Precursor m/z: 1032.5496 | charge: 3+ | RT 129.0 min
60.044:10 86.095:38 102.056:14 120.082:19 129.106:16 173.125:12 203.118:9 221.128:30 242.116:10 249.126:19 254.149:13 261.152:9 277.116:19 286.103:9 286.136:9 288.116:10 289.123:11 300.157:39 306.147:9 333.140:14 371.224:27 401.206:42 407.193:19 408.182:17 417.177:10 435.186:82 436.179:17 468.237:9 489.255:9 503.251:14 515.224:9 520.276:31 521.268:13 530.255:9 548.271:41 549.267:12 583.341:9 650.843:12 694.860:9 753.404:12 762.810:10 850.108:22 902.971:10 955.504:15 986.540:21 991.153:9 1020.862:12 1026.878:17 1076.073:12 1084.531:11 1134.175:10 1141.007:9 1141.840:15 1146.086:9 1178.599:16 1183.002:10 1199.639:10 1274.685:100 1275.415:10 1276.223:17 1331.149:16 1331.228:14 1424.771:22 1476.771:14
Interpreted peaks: y9 at 986.540, y13 at 1476.771, y24(2+) at 1274.685, y25(2+) at 1331.228, b2 at 249.126, b3 at 306.147, b4 at 435.186, b5 at 548.271, b4-H2O at 417.177, b5-H2O at 530.255, a2 at 221.128, a4 at 407.193, a5 at 520.276, prec-NH3(3+) at 1026.878, int. TGE at 288.116, int. GEI at 300.157, immonium S at 60.044, immonium L/I at 86.095, immonium E at 102.056, immonium F at 120.082
What it could be:
1. FTGEIPTSISTLASTLTFLELGHNFLTGK [low, 60%]
Precursor neutral mass: 3094.627 Da

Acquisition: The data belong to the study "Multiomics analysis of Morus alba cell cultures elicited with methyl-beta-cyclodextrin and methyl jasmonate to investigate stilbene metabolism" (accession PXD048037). Source species: Morus alba. Sample conditions: material: suspension culture cells; extract: total protein, phenol extraction, tryptic digest; treatment: control (unelicited); time: 24 h. Digestion enzyme: trypsin. MS instrument: 6550 iFunnel Q-TOF LC/MS | fragmentation: CID.